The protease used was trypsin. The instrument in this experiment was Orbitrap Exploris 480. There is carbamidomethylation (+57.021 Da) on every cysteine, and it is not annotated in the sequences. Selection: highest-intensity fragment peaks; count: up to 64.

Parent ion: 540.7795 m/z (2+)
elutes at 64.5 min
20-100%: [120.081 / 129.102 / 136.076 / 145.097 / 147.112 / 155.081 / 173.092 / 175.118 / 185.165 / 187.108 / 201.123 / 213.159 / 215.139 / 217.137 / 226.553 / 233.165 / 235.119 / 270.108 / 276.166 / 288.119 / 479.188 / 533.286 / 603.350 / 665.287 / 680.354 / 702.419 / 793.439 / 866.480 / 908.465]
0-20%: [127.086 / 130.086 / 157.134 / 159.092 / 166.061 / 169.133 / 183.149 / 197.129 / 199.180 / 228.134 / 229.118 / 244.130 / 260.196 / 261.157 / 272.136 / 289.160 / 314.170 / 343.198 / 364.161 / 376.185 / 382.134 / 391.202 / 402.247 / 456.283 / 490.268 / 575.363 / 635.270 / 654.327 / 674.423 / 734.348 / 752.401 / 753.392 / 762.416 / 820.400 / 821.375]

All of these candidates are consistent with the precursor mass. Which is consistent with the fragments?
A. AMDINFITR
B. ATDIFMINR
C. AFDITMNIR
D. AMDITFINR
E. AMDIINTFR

B fits best. The number of matched b and y ions is 2 for A, 9 for B, 3 for C, 3 for D and 1 for E.

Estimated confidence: 99%
Fragment assignments:
* 120.081 = imm F
* 145.097 = a2
* 155.081 = b2-H2O
* 173.092 = b2
* 175.118 = y1
* 270.108 = b3-H2O
* 272.136 = y2-NH3
* 288.119 = b3
* 289.160 = y2
* 376.185 = int. DIF
* 402.247 = y3
* 533.286 = y4
* 680.354 = y5
* 793.439 = y6
* 908.465 = y7